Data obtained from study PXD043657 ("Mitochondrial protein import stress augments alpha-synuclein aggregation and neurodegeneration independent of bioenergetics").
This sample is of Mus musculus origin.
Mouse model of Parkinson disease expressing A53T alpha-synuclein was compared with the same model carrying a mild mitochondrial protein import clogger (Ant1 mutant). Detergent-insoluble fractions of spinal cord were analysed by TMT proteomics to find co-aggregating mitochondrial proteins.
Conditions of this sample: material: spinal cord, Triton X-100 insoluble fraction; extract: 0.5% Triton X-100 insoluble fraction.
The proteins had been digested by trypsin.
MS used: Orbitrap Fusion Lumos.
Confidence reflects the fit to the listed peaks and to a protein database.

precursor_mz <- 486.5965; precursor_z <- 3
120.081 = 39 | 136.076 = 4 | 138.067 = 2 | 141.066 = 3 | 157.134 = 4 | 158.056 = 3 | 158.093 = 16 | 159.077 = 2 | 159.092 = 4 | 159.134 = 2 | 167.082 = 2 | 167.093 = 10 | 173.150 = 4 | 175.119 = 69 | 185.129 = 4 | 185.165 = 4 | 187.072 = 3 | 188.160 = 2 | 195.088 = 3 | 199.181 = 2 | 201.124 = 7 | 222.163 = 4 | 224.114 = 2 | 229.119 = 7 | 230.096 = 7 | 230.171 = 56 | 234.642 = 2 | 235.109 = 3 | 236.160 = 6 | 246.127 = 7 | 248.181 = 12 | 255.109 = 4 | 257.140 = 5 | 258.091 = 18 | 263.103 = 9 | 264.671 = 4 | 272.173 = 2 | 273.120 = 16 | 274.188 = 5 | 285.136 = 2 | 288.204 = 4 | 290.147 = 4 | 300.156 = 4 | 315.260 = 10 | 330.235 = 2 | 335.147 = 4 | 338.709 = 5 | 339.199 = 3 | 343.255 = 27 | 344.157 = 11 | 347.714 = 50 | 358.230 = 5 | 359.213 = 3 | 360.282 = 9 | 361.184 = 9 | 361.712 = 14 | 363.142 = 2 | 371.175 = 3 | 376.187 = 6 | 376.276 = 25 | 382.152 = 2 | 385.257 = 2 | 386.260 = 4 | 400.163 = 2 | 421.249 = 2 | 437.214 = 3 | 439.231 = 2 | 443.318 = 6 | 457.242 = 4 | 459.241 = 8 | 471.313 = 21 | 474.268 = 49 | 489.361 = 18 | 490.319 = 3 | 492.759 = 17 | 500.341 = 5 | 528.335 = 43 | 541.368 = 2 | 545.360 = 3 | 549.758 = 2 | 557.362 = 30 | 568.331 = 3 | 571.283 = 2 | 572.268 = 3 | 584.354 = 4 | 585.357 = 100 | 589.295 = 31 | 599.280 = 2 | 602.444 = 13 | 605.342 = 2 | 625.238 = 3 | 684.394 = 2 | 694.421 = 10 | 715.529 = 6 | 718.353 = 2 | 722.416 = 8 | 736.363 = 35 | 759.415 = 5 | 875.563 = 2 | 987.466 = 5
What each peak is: 175.12 (y1), 290.15 (y2), 361.18 (y3), 474.27 (y4), 589.30 (y5), 736.36 (y6), 437.21 (y7^2), 987.47 (y9), 343.26 (b1), 471.31 (b2), 528.34 (b3), 585.36 (b4), 722.42 (b5), 361.71 (b5^2), 492.76 (b7^2), 158.09 (y1-17), 273.12 (y2-17), 344.16 (y3-17), 457.24 (y4-17), 571.28 (y5-18), 572.27 (y5-17), 718.35 (y6-18), 549.76 (y10-17^2), 568.33 (b4-17), 315.26 (a1), 443.32 (a2), 500.34 (a3), 557.36 (a4), 694.42 (a5), 157.13 (internal LA-28), 159.08 (internal AD-28), 167.09 (internal GH-28), 185.13 (internal LA), 187.07 (internal AD), 195.09 (internal GH), 201.12 (internal DL-28), 229.12 (internal DL), 235.11 (internal FD-28), 257.14 (internal HF-28), 263.10 (internal FD), 285.14 (internal HF), 300.16 (internal DLA), 376.19 (internal FDL), 400.16 (internal HFD), 120.08 (Imm-F), 230.17 (whole tag)
Plausible peptides:
1. [TMT6plex]-LQGGHFDLADR (confidence 99%)
Molecular formula: C61[13C]4H101N18[15N]O19
Calculated mass: 1456.7626 Da
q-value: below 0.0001
From protein: WD repeat and FYVE domain-containing protein 3 (Wdfy3, Q6VNB8)
Protein positions: 2795-2805
Taxon: Mus musculus
Order taken from the database: none